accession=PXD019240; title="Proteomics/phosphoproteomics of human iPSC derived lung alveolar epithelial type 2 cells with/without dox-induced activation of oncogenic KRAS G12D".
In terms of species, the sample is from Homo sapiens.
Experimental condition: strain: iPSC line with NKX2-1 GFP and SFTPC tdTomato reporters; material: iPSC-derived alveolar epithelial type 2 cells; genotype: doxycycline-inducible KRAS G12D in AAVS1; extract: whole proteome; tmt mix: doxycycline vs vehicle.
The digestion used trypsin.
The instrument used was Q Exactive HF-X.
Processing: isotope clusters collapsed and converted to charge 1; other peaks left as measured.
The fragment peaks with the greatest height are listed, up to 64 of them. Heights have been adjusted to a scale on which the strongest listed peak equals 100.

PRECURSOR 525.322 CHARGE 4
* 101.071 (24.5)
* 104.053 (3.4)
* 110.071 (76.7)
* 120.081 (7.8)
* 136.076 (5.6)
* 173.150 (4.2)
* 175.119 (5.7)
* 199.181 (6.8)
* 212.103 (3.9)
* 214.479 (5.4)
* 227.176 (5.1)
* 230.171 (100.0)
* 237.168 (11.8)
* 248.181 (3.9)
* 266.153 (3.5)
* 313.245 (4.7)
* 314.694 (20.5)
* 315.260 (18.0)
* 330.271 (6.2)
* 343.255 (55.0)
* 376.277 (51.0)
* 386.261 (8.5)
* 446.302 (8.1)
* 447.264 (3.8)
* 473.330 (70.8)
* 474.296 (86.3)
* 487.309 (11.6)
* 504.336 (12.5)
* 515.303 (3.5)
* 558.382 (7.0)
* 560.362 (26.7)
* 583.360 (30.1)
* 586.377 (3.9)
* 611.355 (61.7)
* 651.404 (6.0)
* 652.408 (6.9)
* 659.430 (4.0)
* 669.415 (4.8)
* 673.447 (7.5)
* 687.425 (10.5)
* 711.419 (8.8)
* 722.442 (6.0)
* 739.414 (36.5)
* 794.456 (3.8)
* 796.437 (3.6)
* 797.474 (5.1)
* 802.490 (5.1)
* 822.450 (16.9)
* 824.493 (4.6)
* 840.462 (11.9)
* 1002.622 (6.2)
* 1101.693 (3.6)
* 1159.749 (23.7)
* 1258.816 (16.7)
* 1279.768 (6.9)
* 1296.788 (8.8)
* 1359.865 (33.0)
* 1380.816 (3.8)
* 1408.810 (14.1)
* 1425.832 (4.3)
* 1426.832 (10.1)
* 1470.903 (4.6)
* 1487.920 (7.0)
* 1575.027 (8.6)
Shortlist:
1. [TMT6plex]-IMHQTVK[TMT6plex]ELSPK[TMT6plex] (confidence 0.99)
Modified residues: a TMT 6/10/11-plex tag on the N-terminus, a TMT 6/10/11-plex tag on K7 and a TMT 6/10/11-plex tag on K12
Molecular formula: C86[13C]12H167N20[15N]3O24S
Theoretical neutral mass: 2097.2589 Da
Intensity explained: 82%
Protein match: Hexokinase-1 (HK1, P19367)
Organism: Homo sapiens
Measured neutral mass: 2097.259 Da
Stretches of unproven order: none
Explained peaks:
y1	376.277
y2	473.330
y2(2+)	237.168
y3	560.362
y4	673.447
y5	802.490
y6	1159.749
y7	1258.816
y8	1359.865
y9	1487.920
b1	343.255
b2	474.296
b3	611.355
b4	739.414
b5	840.462
b7	1296.788
b8	1425.832
y9-NH3	1470.903
b5-H2O	822.450
b7-NH3	1279.768
b8-NH3	1408.810
a1	315.260
a2	446.302
a3	583.360
a4	711.419
int(K[TMT6plex]E)	487.309
int(TVK[TMT6plex])	558.382
int(VK[TMT6plex]E)	586.377
int(TVK[TMT6plex]E)	687.425
imm. Q	101.071
imm. M	104.053
imm. H	110.071
intact tag	230.171